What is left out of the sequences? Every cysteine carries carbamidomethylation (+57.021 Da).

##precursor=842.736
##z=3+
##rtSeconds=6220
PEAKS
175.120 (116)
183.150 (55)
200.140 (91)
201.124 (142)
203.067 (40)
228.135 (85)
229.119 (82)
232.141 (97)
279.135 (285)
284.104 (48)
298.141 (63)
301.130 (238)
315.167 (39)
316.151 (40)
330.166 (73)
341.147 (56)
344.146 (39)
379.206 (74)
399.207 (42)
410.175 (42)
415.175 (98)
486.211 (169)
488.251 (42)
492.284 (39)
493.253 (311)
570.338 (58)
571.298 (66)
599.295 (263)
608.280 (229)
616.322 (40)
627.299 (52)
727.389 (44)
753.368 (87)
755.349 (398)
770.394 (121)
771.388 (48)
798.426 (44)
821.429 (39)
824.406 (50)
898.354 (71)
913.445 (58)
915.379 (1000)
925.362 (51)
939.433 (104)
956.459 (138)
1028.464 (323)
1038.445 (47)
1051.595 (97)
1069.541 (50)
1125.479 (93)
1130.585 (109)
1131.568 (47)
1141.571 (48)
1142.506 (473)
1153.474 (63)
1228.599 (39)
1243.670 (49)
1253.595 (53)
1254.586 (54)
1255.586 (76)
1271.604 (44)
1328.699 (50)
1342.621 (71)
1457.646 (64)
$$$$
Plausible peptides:
  YHNAIK[Carbamyl]ADLDSLNICFDNFGR: strong, 90%
Explained intensity: 78%
Protein: Methionine--tRNA ligase (metG, Q6M0E5)
Taxon: Methanococcus maripaludis
Measured neutral mass: 2525.186 Da
Interpreted peaks: 915.379 = y7, 1142.506 = y9, 755.349 = y6, 1028.464 = y8, 493.253 = y4, 599.295 = b5, 301.130 = b2, 608.280 = y5, 486.211 = b4, 201.124 = internal-SL, 956.459 = b8, 770.394 = b6, 175.120 = y1, 939.433 = b8-NH3, 415.175 = b3, 232.141 = y2, 1125.479 = y9-NH3, 200.140 = internal-LN-CO, 753.368 = b6-NH3, 228.135 = internal-LN, 229.119 = internal-DL, 1255.586 = y10, 379.206 = y3, 898.354 = y7-NH3, 1342.621 = y11, 571.298 = a5, 1457.646 = y12, 298.141 = internal-LDS-H2O, 1254.586 = b11-NH3, 1253.595 = b11-H2O, 627.299 = b11-H2O++, 824.406 = b7-NH3, 1069.541 = b9, 1271.604 = b11, 316.151 = internal-LDS, 203.067 = internal-DS, 315.167 = internal-SLN, 344.146 = internal-DLD

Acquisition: Sample species: Methanococcus maripaludis. Cell pellets lysed in urea/thiourea, reduced with DTT, alkylated with iodoacetamide, trypsin digested, ZipTip C18 desalted; nanoLC on Acclaim PepMap C18 with label-free DDA on a Q Exactive HF via NanoMate. The sample: strain: JJ (DSM 2067); genome: CP026606; material: cells; medium: McSe medium. Protease used: trypsin. Method used for fragmentation: HCD.